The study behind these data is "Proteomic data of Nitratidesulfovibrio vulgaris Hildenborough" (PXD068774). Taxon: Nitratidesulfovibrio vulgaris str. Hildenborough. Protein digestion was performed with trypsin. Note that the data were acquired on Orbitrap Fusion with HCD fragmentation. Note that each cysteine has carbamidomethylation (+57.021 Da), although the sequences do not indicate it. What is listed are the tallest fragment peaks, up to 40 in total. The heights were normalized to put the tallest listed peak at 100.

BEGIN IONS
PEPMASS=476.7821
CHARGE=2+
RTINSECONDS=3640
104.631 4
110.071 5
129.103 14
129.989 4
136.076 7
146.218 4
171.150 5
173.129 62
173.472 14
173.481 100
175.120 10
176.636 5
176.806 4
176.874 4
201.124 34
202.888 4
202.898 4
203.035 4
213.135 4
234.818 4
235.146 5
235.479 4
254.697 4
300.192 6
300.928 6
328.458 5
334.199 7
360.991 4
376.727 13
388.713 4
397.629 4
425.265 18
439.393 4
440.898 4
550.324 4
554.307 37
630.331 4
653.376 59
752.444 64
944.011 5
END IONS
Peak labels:
110.071,imm H
173.129,a2
175.120,y1
201.124,b2
300.192,b3
376.727,y6^2+
425.265,y3
554.307,y4
653.376,y5
752.444,y6
Sequence: SLVVEHLR
Probability: 99%
Precursor mass error: -0.5 ppm
Backbone bonds with an ion: 5 of 7
Species: Nitratidesulfovibrio vulgaris
Neutral mass: 951.550 Da
Residues the ladder does not order: S1-L2, H6-L7